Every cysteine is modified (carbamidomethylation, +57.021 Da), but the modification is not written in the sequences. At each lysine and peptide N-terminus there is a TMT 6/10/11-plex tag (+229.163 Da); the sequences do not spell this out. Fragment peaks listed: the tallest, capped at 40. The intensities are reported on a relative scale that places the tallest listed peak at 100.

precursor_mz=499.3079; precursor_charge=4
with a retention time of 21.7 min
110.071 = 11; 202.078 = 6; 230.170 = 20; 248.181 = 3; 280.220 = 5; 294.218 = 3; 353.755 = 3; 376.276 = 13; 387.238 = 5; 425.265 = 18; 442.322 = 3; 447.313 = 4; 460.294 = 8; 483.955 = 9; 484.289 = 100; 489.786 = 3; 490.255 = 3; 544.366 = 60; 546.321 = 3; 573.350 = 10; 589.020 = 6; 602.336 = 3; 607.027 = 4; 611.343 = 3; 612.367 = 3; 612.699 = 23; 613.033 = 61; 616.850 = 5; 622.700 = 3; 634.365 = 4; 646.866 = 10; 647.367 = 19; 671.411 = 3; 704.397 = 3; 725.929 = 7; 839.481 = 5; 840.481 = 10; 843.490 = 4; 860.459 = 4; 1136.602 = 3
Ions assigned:
- y1, 376.276
- y2, 447.313
- y3, 544.366
- y6 2+, 573.350
- y8 2+, 704.397
- b1 2+, 294.218
- b3 2+, 425.265
- b4 2+, 489.786
- b6 2+, 725.929
- b6 3+, 484.289
- DEK internal, 602.336
- cleaved tag, 230.170
Plausible peptides:
#1 KFDEKDPAK	very strong, 99%
Mods: only the fixed ones
Chemical formula: C80[13C]16H156N16[15N]4O24
Theoretical neutral mass: 1993.2020 Da
Backbone bonds with an ion: 6 of 8
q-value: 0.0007
Neutral mass: 1993.202 Da
Stretches of unproven order: F2-D3, K5-D6

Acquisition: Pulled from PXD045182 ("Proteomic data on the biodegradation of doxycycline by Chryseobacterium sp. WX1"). Sample species: Chryseobacterium sp. P567. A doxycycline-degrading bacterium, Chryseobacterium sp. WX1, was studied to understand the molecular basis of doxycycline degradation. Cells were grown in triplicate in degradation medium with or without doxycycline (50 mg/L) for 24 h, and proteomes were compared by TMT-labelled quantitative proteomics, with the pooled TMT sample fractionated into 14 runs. Conditions of this sample: strain: WX1; material: cells; time: 24 h; medium: doxycycline degradation medium. Enzymatic digestion was performed using trypsin. Note that the data were acquired on Orbitrap Exploris 480 with HCD fragmentation.